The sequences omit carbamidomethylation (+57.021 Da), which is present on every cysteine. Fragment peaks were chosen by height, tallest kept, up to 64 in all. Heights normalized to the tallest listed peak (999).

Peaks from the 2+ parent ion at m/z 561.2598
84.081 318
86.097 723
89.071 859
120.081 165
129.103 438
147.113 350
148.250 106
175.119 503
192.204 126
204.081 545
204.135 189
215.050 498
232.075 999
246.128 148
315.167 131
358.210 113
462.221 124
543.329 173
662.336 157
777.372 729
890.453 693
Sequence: ACIDTVEEGK
Estimated confidence: 0.99
Calculated mass: 1120.5070 Da | Mass error: -1.8 ppm | Explained intensity: 67% | Backbone bonds with an ion: 6 of 9 | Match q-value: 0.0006 | Source protein: Isocitrate dehydrogenase [NADP] (idh-2, O17643) | Protein positions: 384-393 | Taxon: Caenorhabditis elegans | Neutral mass: 1120.505 Da | Order taken from the database: A1-C2, T5-V6
Peaks accounted for:
y1 +K 147.113
y2 +G 204.135
y4 +EE 462.221
y6 +TV 662.336
y7 +D 777.372
y8 +I 890.453
b2 +AC 232.075
y1-H2O 129.103
y3-H2O 315.167
a2 204.081
imm. K-NH3 84.081
imm. L/I 86.097

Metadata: The biological source of the sample is Caenorhabditis elegans. Sample details: material: whole animals, neuronal proteins labelled by TurboID; genotype: pkc-1(nj3) loss of function; pan-neuronal TurboID; time: young adult; extract: streptavidin-enriched proteins, total peptides. The digesting enzyme was trypsin. Acquired on Q Exactive HF with HCD.